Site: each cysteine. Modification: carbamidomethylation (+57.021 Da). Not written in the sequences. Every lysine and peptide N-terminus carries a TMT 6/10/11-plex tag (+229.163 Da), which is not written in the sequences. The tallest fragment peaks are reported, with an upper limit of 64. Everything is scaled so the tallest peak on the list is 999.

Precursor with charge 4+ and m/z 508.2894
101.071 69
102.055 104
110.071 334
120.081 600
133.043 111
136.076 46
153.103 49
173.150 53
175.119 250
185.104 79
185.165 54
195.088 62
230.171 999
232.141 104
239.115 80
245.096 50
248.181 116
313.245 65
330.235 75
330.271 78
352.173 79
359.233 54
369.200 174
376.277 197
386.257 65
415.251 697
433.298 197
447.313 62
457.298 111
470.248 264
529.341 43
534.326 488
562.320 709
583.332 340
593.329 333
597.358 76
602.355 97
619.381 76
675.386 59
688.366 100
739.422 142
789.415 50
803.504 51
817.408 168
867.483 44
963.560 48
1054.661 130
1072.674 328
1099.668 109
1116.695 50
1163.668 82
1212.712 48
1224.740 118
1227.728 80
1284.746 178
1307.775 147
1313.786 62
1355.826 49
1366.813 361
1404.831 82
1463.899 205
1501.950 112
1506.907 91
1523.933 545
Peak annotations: 175.119 [y1], 232.141 [y2], 369.200 [y3], 185.104 [y3^2+], 470.248 [y4], 583.332 [y5], 739.422 [y7], 867.483 [y8], 1224.740 [y9], 415.251 [b2], 562.320 [b3], 1163.668 [b6], 352.173 [y3-NH3], 1307.775 [y10-CH4SO], 1404.831 [y11-CH4SO], 1099.668 [b6-CH4SO], 1227.728 [b7-CH4SO], 1284.746 [b8-CH4SO], 330.235 [a1], 534.326 [a3], 195.088 [int HG], 239.115 [int TH], 245.096 [int PM(ox)], 602.355 [int PM(ox)K], 101.071 [immonium Q], 110.071 [immonium H], 120.081 [immonium F], 230.171 [whole tag]
Possible identities:
  QGFPM(ox)KQGVLTHGR (firm, 99%)
Calculated monoisotopic mass: 2029.1297 Da; Explained intensity: 60%; Cleavages seen: 10 of 13; Source protein: Small ribosomal subunit protein eS6 (RPS6, P62753); Protein positions: 59-72; Order not fixed by the main ion series: Q1-G2, P4-M5, G8-V9

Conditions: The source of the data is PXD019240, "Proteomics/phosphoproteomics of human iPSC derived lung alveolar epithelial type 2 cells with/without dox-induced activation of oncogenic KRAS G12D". This sample is of Homo sapiens origin. The sample: strain: iPSC line with NKX2-1 GFP and SFTPC tdTomato reporters; material: iPSC-derived alveolar epithelial type 2 cells; genotype: doxycycline-inducible KRAS G12D in AAVS1; extract: whole proteome; tmt mix: doxycycline vs vehicle. enzyme=trypsin. Mass spectrometer used: Q Exactive HF-X. Fragment peaks have been charge-reduced to 1+ wherever their charge could be determined.